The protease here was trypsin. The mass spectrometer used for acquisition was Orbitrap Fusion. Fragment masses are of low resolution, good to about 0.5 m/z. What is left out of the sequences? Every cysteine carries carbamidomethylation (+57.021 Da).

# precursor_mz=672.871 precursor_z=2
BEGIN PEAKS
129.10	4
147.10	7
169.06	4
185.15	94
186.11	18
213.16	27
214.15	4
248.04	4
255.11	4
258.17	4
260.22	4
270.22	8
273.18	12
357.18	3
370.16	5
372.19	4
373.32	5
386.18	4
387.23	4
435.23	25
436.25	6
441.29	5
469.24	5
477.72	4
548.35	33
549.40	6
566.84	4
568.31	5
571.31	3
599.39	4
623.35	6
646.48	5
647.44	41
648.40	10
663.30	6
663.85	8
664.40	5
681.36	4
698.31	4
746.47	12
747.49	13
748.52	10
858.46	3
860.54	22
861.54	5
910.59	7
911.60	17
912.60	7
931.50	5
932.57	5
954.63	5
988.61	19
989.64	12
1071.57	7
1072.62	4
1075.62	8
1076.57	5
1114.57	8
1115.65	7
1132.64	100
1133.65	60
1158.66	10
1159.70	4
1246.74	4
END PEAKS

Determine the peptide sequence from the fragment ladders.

The precursor ion (m/z 672.871, charge 2+) has a neutral mass of 1343.727 Da.

y ladder from the C-terminus, baseline water + proton = 19.018:
y1 147.10: +128.08 = K/Q
y3 435.23: +288.13 = possibly C(+57.02) + K/Q
y4 548.35: +113.12 = L/I
y5 647.44: +99.09 = V
y6 746.47: +99.03 = V
y7 860.54: +114.07 = N
y8 931.50: +70.96 = A
y9 988.61: +57.11 = G
y10 1075.62: +87.01 = S
y11 1132.64: +57.02 = G
Difference between MH+ and the last y ion: 212.09 = possibly D + P, or L/I + V

b ions in order from the N-terminus, measured from a proton (1.007):
b2 213.16: +212.15 = possibly D + P, or L/I + V
b3 270.22: +57.06 = G
b4 357.18: +86.96 = S
b 599.39: +242.21 = possibly E + L/I, or K/Q + N
b 698.31: +98.92 = V
b 910.59: +212.28 = possibly D + P, or L/I + V
From the end of the b ladder to the whole peptide (MH+, less water): 416.13 = an unread stretch

Combined: <212.15>GSGANVVL<288.13>(K/Q). These steps give only the mass of each gap. L is written for L/I.

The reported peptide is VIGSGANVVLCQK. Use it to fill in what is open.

The gap of 212.15 is VI, calculated 212.152.
The gap of 288.13 is C[Carbamidomethyl]Q, calculated 288.089.
The peptide's calculated mass is 1343.723 Da.

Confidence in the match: 0.99
Fragment matches: [(1132.64, "y11"), (185.15, "a2"), (1133.65, "y11 isotope"), (647.44, "y5"), (548.35, "y4"), (213.16, "b2"), (435.23, "y3"), (860.54, "y7"), (988.61, "y9"), (746.47, "y6"), (989.64, "y9 isotope"), (648.40, "y5 isotope"), (1114.57, "y11-H2O"), (270.22, "b3"), (1075.62, "y10"), (147.10, "y1"), (910.59, "b10"), (623.35, "y12(2+)"), (436.25, "y3 isotope"), (549.40, "y4 isotope"), (861.54, "y7 isotope"), (931.50, "y8"), (1076.57, "y10 isotope"), (566.84, "y11(2+)"), (258.17, "y2-NH3"), (681.36, "b8-NH3"), (698.31, "b8"), (599.39, "b7"), (357.18, "b4")]